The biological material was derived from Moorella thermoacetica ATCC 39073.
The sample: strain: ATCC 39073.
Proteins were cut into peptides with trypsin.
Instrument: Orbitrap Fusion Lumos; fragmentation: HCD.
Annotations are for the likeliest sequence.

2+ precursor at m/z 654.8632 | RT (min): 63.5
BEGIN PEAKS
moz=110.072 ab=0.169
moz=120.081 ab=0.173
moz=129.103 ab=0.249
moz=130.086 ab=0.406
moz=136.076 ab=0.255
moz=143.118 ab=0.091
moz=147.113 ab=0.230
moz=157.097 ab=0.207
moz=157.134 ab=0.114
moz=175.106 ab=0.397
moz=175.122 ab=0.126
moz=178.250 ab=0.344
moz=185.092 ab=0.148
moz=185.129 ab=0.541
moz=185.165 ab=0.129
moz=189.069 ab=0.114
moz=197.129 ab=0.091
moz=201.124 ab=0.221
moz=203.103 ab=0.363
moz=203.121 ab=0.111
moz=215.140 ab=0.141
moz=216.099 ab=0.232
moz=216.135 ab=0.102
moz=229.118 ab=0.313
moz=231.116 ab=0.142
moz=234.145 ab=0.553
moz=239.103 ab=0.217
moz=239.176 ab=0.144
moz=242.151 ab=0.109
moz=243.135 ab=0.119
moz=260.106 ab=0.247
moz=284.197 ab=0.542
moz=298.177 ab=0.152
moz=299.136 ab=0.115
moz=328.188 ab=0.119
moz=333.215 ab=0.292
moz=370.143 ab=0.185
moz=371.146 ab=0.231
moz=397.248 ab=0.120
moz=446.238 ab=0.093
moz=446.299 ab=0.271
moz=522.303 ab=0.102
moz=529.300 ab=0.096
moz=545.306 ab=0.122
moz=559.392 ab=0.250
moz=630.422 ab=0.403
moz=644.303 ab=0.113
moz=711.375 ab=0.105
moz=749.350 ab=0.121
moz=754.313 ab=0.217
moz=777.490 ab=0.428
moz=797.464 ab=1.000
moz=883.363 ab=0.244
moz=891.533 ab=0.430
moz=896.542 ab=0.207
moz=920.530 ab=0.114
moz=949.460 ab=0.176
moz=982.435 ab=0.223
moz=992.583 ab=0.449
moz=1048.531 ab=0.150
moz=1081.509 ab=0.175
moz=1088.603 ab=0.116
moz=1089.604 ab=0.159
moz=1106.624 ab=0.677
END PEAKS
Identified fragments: 120.081 (immonium F), 129.103 (y1-H2O), 130.086 (y1-NH3), 147.113 (y1), 157.134 (int AL-CO), 175.106 (a2), 185.092 (b2-H2O), 185.129 (int AL), 203.103 (b2), 216.099 (int TN), 216.135 (y2-H2O), 234.145 (y2), 299.136 (b3-H2O), 333.215 (y3), 446.238 (int NFAL), 446.299 (y4), 545.306 (y10-NH3²⁺), 630.422 (y6), 777.490 (y7), 891.533 (y8), 992.583 (y9), 1088.603 (y10-H2O), 1089.604 (y10-NH3), 1106.624 (y10)
Leading candidate: TTNTNFALLVSK (99%)
Modified residues: none
Explained intensity: 47%
Bonds covered: 9 of 11
Precursor neutral mass: 1307.712 Da